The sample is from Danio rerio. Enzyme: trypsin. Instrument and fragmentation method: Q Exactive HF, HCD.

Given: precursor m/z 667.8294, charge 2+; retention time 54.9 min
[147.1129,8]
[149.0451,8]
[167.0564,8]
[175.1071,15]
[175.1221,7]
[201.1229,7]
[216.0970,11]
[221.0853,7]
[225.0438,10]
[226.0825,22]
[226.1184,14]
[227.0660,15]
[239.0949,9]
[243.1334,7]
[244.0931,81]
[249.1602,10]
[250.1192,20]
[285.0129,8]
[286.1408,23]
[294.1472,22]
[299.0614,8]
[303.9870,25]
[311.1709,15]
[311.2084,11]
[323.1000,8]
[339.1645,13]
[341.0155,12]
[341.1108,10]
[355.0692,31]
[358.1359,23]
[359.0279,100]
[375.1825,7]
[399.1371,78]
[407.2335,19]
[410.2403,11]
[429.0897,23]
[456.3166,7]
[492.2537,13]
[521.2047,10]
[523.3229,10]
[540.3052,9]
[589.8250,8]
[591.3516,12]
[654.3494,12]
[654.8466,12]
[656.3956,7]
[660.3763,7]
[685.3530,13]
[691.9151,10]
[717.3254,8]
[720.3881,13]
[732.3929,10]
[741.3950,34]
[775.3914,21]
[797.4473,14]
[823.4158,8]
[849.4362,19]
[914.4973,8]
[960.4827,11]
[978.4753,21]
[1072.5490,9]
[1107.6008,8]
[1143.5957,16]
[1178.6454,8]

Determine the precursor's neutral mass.
1333.644 Da; that is (m/z − 1.00728) times 2.

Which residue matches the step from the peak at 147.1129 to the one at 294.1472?
Observed difference: 147.0343. Matching residue: methionine (M) with oxidation. Residue mass: 147.0354.

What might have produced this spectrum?
ENLEEEAILM[Oxidation]K 99%

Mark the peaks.
y1 147.1129 | y2 294.1472 | y3 407.2335 | y5 591.3516 | y6 720.3881 | y7 849.4362 | y8 978.4753 | b2 244.0931 | y4-CH4SO 456.3166 | y6-CH4SO 656.3956 | y8-H2O 960.4827 | b2-H2O 226.0825 | b2-NH3 227.0660 | b3-H2O 339.1645 | a2 216.0970

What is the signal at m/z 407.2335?
m/z 407.2335: y3, the last 3 residues (LMK), charge 1+.